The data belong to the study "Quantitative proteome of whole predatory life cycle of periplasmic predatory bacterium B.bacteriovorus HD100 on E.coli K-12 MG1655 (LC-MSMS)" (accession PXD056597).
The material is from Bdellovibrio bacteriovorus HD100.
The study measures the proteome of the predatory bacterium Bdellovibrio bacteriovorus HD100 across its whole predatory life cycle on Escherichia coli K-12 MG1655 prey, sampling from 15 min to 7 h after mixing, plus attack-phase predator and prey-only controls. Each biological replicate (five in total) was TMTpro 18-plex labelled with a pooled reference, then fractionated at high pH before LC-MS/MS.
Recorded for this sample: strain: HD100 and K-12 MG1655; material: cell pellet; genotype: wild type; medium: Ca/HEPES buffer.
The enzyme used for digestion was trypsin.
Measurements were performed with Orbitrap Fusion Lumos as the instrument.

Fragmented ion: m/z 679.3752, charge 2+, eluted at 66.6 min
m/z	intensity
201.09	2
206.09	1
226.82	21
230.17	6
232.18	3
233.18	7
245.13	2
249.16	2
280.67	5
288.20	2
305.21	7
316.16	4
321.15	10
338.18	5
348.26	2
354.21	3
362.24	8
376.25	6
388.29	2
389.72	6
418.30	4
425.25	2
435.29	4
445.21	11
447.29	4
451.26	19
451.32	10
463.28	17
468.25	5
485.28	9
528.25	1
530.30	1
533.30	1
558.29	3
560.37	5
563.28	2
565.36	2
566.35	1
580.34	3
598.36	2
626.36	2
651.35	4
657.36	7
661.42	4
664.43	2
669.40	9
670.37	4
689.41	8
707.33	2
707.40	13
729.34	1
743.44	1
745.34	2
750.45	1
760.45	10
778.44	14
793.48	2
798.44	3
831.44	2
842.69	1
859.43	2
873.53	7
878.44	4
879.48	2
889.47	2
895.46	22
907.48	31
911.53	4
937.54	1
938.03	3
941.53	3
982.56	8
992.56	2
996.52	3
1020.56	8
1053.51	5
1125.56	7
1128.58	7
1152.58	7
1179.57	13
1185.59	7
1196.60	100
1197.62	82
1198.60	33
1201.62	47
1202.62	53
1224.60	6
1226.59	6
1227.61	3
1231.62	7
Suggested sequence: (tmtpro)-GTPFAEIYR
Conf.: 0.99
Calculated monoisotopic mass: 1356.7362 Da
Explained intensity: 25%
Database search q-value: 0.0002
Species: Bdellovibrio bacteriovorus
Annotation:
tag ion: 305.21
int PFA: 316.16
y2-NH3: 321.15
y2: 338.18
b1: 362.24
a2: 435.29
int PFAE: 445.21
y3: 451.26
b2: 463.28
int PFAEI: 558.29
y4-NH3: 563.28
y5: 651.35
parent-H2O^2+: 670.37
b4: 707.40
a5: 750.45
b5: 778.44
y7-NH3: 878.44
a6: 879.48
b6-H2O: 889.47
y7: 895.46
b6: 907.48
y8: 996.52
b7: 1020.56